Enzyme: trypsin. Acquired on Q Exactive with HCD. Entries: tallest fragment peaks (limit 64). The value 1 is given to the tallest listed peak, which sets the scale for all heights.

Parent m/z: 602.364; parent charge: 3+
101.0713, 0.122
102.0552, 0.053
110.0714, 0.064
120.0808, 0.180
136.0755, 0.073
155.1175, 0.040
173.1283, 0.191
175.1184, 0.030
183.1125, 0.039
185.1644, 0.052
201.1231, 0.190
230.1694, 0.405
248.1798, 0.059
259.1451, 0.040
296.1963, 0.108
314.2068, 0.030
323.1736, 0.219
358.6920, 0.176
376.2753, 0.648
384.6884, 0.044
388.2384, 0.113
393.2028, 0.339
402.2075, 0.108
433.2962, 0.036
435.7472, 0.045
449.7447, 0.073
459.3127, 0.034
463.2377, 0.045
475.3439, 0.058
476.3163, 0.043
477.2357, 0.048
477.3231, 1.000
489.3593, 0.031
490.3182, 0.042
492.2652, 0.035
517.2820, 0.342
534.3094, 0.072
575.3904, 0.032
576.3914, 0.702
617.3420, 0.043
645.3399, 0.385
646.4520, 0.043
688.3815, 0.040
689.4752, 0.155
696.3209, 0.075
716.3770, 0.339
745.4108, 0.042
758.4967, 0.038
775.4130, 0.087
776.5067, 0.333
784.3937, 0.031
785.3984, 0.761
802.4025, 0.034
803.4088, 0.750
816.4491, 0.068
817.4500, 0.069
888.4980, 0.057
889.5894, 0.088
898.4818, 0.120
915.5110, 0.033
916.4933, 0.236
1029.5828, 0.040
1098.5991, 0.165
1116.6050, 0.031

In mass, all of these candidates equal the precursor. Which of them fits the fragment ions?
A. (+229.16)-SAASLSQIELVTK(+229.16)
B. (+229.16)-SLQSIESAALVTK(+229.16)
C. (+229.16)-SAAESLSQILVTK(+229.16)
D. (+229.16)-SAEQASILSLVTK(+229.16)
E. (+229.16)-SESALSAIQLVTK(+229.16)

Candidate D: (+229.16)-SAEQASILSLVTK(+229.16). b and y ions matched in the spectrum: 6 for A, 5 for B, 6 for C, 14 for D and 5 for E.

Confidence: 99%
Annotated peaks:
376.2753: y1
477.3231: y2
576.3914: y3
689.4752: y4
776.5067: y5
889.5894: y6
388.2384: b2
517.2820: b3
645.3399: b4
716.3770: b5
803.4088: b6
916.4933: b7
1029.5828: b8
1116.6050: b9
459.3127: y2-H2O
758.4967: y5-H2O
785.3984: b6-H2O
898.4818: b7-H2O
1098.5991: b9-H2O
617.3420: a4
688.3815: a5
775.4130: a6
888.4980: a7
173.1283: internal SI-CO
183.1125: internal SI-H2O
201.1231: internal SI
296.1963: internal SIL-H2O
314.2068: internal SIL
101.0713: imm Q
102.0552: imm E
230.1694: cleaved tag